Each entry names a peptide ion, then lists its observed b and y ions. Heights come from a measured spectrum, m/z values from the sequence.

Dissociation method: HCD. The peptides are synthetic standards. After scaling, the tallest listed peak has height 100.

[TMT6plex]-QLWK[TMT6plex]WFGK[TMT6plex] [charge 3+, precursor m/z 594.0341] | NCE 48
#1 120.0811 ... 3% = immonium F
#2 358.2288 ... 100% = b(1)
#3 376.2757 ... 17% = y(1)
#4 433.2972 ... 38% = y(2)
#5 471.3128 ... 36% = b(2)
#6 507.8287 ... 8% = b(4)++
#7 562.3550 ... 4% = y(5)++
#8 580.3656 ... 26% = y(3)
#9 600.8683 ... 2% = b(5)++
#10 655.3947 ... 2% = y(6)++
#11 657.3922 ... 13% = b(3)
#12 711.9368 ... 2% = y(7)++
#13 766.4449 ... 18% = y(4)

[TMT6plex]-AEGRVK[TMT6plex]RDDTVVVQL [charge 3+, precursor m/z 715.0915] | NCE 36
#1 132.1019 ... 17% = y(1)
#2 260.1605 ... 33% = y(2)
#3 301.2073 ... 17% = b(1)
#4 430.2499 ... 33% = b(2)
#5 487.2714 ... 17% = b(3)
#6 685.9171 ... 33% = b(8)++
#7 701.4168 ... 17% = y(10)++
#8 743.4305 ... 83% = b(9)++
#9 793.9543 ... 17% = b(10)++
#10 843.4886 ... 50% = b(11)++
#11 857.5123 ... 17% = y(13)++
#12 893.0228 ... 100% = b(12)++
#13 942.5570 ... 67% = b(13)++

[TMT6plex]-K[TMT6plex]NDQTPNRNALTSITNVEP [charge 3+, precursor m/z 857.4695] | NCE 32
#1 116.0706 ... 34% = y(1)
#2 245.1132 ... 4% = y(2)
#3 294.2177 ... 2% = b(1)++
#4 408.7526 ... 28% = b(3)++
#5 472.7819 ... 7% = b(4)++
#6 523.3057 ... 13% = b(5)++
#7 587.4281 ... 3% = b(1)
#8 706.9042 ... 2% = b(8)++
#9 763.9256 ... 4% = b(9)++
#10 799.4442 ... 8% = b(10)++
#11 816.4980 ... 16% = b(3)
#12 855.9862 ... 14% = b(11)++
#13 906.5101 ... 16% = b(12)++
#14 950.0261 ... 36% = b(13)++
#15 1006.5681 ... 27% = b(14)++
#16 1057.0919 ... 21% = b(15)++
#17 1114.1134 ... 100% = b(16)++
#18 1163.6476 ... 22% = b(17)++
#19 1228.1689 ... 30% = b(18)++

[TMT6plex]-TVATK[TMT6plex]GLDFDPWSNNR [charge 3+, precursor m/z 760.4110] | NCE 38
#1 175.1190 ... 10% = y(1)
#2 289.1619 ... 2% = y(2)
#3 331.2179 ... 14% = b(1)
#4 387.1881 ... 1% = y(6)++
#5 403.2048 ... 2% = y(3)
#6 430.2863 ... 9% = b(2)
#7 480.3181 ... 7% = b(5)++
#8 490.2368 ... 3% = y(4)
#9 501.3234 ... 8% = b(3)
#10 508.8289 ... 6% = b(6)++
#11 565.3709 ... 5% = b(7)++
#12 602.3711 ... 3% = b(4)
#13 622.8843 ... 32% = b(8)++
#14 676.3162 ... 1% = y(5)
#15 696.4186 ... 4% = b(9)++
#16 753.9321 ... 59% = b(10)++
#17 773.3689 ... 100% = y(6)
#18 895.4981 ... 1% = b(12)++
#19 925.4733 ... 2% = y(14)++
#20 975.0076 ... 1% = y(15)++
#21 1035.4642 ... 5% = y(8)
#22 1053.0570 ... 1% = b(15)++
#23 1320.5967 ... 1% = y(11)

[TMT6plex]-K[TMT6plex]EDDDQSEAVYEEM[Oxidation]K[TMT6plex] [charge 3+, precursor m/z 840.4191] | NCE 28
#1 326.6805 ... 2% = y(3)++
#2 358.7390 ... 3% = b(2)++
#3 376.2757 ... 11% = y(1)
#4 391.2018 ... 1% = y(4)++
#5 416.2525 ... 20% = b(3)++
#6 472.7335 ... 9% = y(5)++
#7 473.7659 ... 25% = b(4)++
#8 522.2677 ... 3% = y(6)++
#9 523.3112 ... 11% = y(2)
#10 531.2794 ... 56% = b(5)++
#11 595.3087 ... 12% = b(6)++
#12 638.8247 ... 13% = b(7)++
#13 652.3537 ... 19% = y(3)
#14 703.3460 ... 48% = b(8)++
#15 729.8528 ... 4% = y(10)++
#16 738.8646 ... 100% = b(9)++
#17 781.3963 ... 19% = y(4)
#18 788.3987 ... 99% = b(10)++
#19 831.4976 ... 2% = b(3)
#20 869.9304 ... 24% = b(11)++
#21 934.4517 ... 17% = b(12)++
#22 944.4597 ... 29% = y(5)
#23 998.9730 ... 8% = b(13)++
#24 1043.5281 ... 6% = y(6)
#25 1061.5515 ... 2% = b(5)
#26 1072.4907 ... 1% = b(14)++
#27 1114.5652 ... 4% = y(7)
#28 1189.6101 ... 1% = b(6)
#29 1330.6398 ... 1% = y(9)
#30 1405.6847 ... 2% = b(8)
#31 1458.6984 ... 1% = y(10)
#32 1476.7218 ... 1% = b(9)

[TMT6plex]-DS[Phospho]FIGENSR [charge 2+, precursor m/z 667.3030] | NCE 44
#1 175.1190 ... 100% = y(1)
#2 262.1510 ... 19% = y(2)
#3 345.1971 ... 79% = b(1)
#4 376.1939 ... 43% = y(3)
#5 505.2365 ... 6% = y(4)
#6 512.1955 ... 6% = b(2)
#7 562.2579 ... 32% = y(5)
#8 675.3420 ... 15% = y(6)
#9 772.3480 ... 3% = b(4)
#10 822.4105 ... 15% = y(7)

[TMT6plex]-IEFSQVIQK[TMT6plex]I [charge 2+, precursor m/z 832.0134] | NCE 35
#1 343.2543 ... 80% = b(1)
#2 472.2969 ... 100% = b(2)
#3 489.3598 ... 59% = y(2)
#4 617.4184 ... 69% = y(3)
#5 619.3653 ... 37% = b(3)
#6 706.3973 ... 26% = b(4)
#7 730.5024 ... 59% = y(4)
#8 766.4661 ... 64% = b(9)++
#9 829.5709 ... 28% = y(5)
#10 834.4559 ... 62% = b(5)
#11 933.5243 ... 58% = b(6)
#12 957.6295 ... 14% = y(6)
#13 1044.6615 ... 23% = y(7)
#14 1046.6084 ... 35% = b(7)
#15 1174.6670 ... 18% = b(8)
#16 1191.7299 ... 27% = y(8)
#17 1320.7725 ... 23% = y(9)

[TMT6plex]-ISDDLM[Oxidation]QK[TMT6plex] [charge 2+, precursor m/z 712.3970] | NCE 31
#1 343.2543 ... 67% = b(1)
#2 376.2757 ... 30% = y(1)
#3 430.2863 ... 14% = b(2)
#4 504.3343 ... 21% = y(2)
#5 545.3132 ... 82% = b(3)
#6 651.3697 ... 12% = y(3)
#7 660.3402 ... 100% = b(4)
#8 764.4538 ... 43% = y(4)
#9 773.4243 ... 20% = b(5)
#10 879.4807 ... 43% = y(5)
#11 920.4597 ... 8% = b(6)
#12 994.5077 ... 6% = y(6)
#13 1048.5182 ... 9% = b(7)
#14 1081.5397 ... 37% = y(7)

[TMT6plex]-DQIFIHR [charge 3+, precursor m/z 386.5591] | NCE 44
#1 156.5926 ... 4% = y(2)++
#2 175.1190 ... 69% = y(1)
#3 312.1779 ... 26% = y(2)
#4 345.1971 ... 100% = b(1)
#5 425.2619 ... 18% = y(3)
#6 473.2557 ... 62% = b(2)
#7 572.3303 ... 8% = y(4)
#8 586.3398 ... 5% = b(3)

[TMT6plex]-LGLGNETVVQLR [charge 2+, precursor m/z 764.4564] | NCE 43
#1 175.1190 ... 100% = y(1)
#2 288.2030 ... 22% = y(2)
#3 343.2543 ... 64% = b(1)
#4 400.2757 ... 55% = b(2)
#5 416.2616 ... 18% = y(3)
#6 513.3598 ... 31% = b(3)
#7 515.3300 ... 14% = y(4)
#8 570.3813 ... 18% = b(4)
#9 614.3984 ... 8% = y(5)
#10 684.4242 ... 35% = b(5)
#11 715.4461 ... 30% = y(6)
#12 813.4668 ... 37% = b(6)
#13 844.4887 ... 7% = y(7)
#14 914.5145 ... 51% = b(7)
#15 958.5316 ... 7% = y(8)
#16 1013.5829 ... 30% = b(8)
#17 1015.5531 ... 19% = y(9)
#18 1112.6512 ... 13% = b(9)
#19 1185.6586 ... 36% = y(11)
#20 1353.7939 ... 13% = b(11)

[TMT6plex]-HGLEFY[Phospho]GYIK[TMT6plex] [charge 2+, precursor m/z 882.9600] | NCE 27
#1 367.2291 ... 89% = b(1)
#2 376.2757 ... 100% = y(1)
#3 424.2506 ... 28% = b(2)
#4 489.3598 ... 24% = y(2)
#5 537.3347 ... 51% = b(3)
#6 652.4232 ... 7% = y(3)
#7 666.3773 ... 60% = b(4)
#8 709.4446 ... 30% = y(4)
#9 813.4457 ... 18% = b(5)
#10 952.4742 ... 12% = y(5)
#11 1056.4753 ... 7% = b(6)
#12 1099.5427 ... 25% = y(6)
#13 1276.5601 ... 13% = b(8)
#14 1389.6442 ... 19% = b(9)
#15 1398.6908 ... 25% = y(9)

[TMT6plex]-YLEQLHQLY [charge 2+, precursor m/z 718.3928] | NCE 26
#1 182.0812 ... 3% = y(1)
#2 393.2336 ... 1% = b(1)
#3 423.2238 ... 4% = y(3)
#4 507.2845 ... 26% = b(6)++
#5 560.2827 ... 7% = y(4)
#6 571.3138 ... 100% = b(7)++
#7 627.8558 ... 48% = b(8)++
#8 635.3602 ... 3% = b(3)
#9 673.3668 ... 1% = y(5)
#10 763.4188 ... 12% = b(4)
#11 876.5028 ... 31% = b(5)
#12 1013.5618 ... 19% = b(6)

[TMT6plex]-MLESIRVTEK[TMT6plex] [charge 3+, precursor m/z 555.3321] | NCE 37
#1 253.1628 ... 9% = y(2)++
#2 361.2107 ... 24% = b(1)
#3 376.2757 ... 100% = y(1)
#4 431.2714 ... 6% = y(5)++
#5 474.2948 ... 19% = b(2)
#6 480.2809 ... 30% = b(6)++
#7 487.8134 ... 9% = y(6)++
#8 505.3183 ... 43% = y(2)
#9 529.8151 ... 6% = b(7)++
#10 531.3295 ... 46% = y(7)++
#11 595.8508 ... 10% = y(8)++
#12 603.3373 ... 52% = b(3)
#13 606.3660 ... 76% = y(3)
#14 644.8602 ... 16% = b(9)++
#15 652.3928 ... 37% = y(9)++
#16 690.3694 ... 79% = b(4)
#17 705.4344 ... 69% = y(4)
#18 803.4534 ... 13% = b(5)